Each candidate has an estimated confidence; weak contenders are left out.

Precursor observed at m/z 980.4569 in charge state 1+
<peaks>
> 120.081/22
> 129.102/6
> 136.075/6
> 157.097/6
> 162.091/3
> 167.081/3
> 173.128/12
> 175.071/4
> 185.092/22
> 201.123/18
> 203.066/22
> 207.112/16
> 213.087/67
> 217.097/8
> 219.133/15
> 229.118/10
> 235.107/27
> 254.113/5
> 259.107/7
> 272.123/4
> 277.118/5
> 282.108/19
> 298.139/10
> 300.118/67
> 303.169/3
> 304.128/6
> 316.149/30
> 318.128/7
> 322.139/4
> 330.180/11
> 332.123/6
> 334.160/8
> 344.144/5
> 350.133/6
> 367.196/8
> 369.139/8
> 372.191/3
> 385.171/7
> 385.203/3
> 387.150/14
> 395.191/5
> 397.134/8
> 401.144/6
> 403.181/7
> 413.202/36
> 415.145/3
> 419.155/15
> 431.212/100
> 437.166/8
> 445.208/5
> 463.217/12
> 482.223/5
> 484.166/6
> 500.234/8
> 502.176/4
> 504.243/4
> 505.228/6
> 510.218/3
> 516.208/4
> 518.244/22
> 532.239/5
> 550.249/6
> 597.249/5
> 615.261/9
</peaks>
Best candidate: FSIDSPDSL (0.99)
PTMs: none | Explained intensity: 56% | Backbone bonds with an ion: 5 of 8 | Order not shown by the fragments: F1-S2, I3-D4, S8-L9
Labelled peaks:
ion	m/z
y4	431.212
int. DSP	300.118
y4-H2O	413.202
y3-H2O	316.149
b2	235.107
y5	518.244
imm(F)	120.081
int. DSP-H2O	282.108
y2-H2O	201.123
a2	207.112
y2	219.133
int. SPDS	387.150
b4	463.217
y6-H2O	615.261
y3	334.160
y5-H2O	500.234
int. SIDS	403.181
b5	550.249
b5-H2O	532.239
b4-H2O	445.208
int. DSPD	415.145

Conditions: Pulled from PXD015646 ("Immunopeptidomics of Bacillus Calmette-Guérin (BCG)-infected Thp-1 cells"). Prep note: protease digestion skipped. Mass spectrometer: Orbitrap Fusion Lumos.